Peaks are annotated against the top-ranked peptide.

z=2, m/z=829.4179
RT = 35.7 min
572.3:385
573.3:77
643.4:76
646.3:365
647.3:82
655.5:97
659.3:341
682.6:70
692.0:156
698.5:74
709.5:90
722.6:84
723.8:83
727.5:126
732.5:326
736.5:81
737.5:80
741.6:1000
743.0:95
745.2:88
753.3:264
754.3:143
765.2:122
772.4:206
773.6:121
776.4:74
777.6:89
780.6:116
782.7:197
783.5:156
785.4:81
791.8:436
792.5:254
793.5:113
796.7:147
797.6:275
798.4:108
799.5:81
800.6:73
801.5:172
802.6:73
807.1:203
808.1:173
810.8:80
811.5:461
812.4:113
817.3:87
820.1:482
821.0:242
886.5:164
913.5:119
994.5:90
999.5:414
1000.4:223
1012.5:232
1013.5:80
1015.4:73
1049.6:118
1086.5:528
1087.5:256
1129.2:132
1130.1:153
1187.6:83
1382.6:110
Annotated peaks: 659.3 y7 | 886.5 y10 | 1015.4 y11 | 1086.5 y12 | 1187.6 y13 | 643.4 b6 | 999.5 b10 | 1382.6 b14 | 741.6 b15^2 | 791.8 b16^2 | 572.3 y6 or b5 | 772.4 y8 or b7 | 820.1 precursor-18^2 | 1000.4 b10+i | 1087.5 y12+i
Suggested sequence: HFSVTAEGGLSPAQVTG
Assignment confidence: 99%
Monoisotopic mass: 1656.8107 Da | Cleavage: one end was not made by the enzyme

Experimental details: Sample details: run type: standard; material: synthetic tryptic peptide pool. These are CID spectra acquired on Orbitrap Fusion ETD. Low-resolution MS/MS; allow 0.5 m/z on fragment masses. No biological sample was used; the peptides were synthesised.